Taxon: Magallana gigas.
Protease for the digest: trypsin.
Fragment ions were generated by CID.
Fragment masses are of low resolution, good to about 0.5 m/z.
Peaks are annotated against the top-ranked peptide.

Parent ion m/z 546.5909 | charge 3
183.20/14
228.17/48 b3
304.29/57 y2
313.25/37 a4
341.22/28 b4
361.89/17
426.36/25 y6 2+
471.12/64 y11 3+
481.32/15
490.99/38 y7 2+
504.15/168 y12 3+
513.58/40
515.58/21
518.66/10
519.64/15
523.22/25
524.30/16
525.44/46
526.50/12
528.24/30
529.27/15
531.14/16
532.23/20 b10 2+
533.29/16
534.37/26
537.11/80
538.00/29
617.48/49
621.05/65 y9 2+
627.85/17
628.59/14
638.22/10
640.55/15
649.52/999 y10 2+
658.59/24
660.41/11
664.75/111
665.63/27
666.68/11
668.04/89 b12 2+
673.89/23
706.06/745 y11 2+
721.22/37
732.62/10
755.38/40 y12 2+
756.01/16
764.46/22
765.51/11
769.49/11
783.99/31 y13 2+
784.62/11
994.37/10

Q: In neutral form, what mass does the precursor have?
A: 1636.751 Da, the result of (m/z minus 1.00728) times 3.

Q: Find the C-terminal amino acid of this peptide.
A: Arginine (R).

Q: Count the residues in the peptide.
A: The peptide is 14 residues long.

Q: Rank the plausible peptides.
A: AGVLGM[Oxidation]LEEM[Oxidation]RDER - 0.99

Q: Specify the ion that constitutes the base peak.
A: The ion observed at m/z 649.52 is y10 2+. It represents the last 10 residues (GMLEEMRDER), charge 2+.

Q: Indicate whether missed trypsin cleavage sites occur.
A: Cleavage was missed after R11, for a total of 1.

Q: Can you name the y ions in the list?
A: y2, y6, y7, y9, y10, y11, y12 and y13.